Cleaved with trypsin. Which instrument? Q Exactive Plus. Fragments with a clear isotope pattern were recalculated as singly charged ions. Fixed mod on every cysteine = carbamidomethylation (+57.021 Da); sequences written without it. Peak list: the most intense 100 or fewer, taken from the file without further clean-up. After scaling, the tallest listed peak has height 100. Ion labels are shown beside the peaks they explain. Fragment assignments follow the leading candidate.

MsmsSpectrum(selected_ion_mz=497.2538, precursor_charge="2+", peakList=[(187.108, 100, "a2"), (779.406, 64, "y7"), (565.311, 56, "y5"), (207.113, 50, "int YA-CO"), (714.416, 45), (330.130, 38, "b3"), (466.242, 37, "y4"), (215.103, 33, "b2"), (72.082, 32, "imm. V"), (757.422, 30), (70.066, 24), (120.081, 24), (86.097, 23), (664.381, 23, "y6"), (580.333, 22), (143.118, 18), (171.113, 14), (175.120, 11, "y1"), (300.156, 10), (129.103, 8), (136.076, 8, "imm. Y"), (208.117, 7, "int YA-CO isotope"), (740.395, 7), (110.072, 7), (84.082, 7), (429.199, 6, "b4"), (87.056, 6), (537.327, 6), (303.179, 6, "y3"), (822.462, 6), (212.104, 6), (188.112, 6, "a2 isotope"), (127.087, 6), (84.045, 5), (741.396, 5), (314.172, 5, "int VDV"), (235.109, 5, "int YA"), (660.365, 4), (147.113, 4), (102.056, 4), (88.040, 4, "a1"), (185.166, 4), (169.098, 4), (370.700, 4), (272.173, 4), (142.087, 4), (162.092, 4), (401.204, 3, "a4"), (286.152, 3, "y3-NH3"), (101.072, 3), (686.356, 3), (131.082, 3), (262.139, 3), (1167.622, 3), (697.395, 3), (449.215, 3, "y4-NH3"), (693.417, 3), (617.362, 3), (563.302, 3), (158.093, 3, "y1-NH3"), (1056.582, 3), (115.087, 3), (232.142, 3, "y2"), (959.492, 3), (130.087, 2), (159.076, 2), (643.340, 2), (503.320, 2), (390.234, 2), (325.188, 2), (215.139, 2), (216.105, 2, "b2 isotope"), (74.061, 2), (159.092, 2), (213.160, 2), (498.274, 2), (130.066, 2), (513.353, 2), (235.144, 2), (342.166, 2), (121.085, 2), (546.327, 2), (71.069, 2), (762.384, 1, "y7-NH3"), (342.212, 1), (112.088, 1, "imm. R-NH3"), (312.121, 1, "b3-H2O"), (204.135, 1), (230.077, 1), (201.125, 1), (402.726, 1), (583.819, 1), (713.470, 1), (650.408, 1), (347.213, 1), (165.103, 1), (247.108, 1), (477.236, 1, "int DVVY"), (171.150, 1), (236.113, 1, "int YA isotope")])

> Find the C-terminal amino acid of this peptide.
Residue: arginine (R).

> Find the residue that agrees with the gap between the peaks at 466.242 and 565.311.
Spacing 99.069 -> valine (V), residue mass 99.068.

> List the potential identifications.
DVDVVYAGR
Probability correct: 99%

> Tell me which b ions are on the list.
b2, b3 and b4.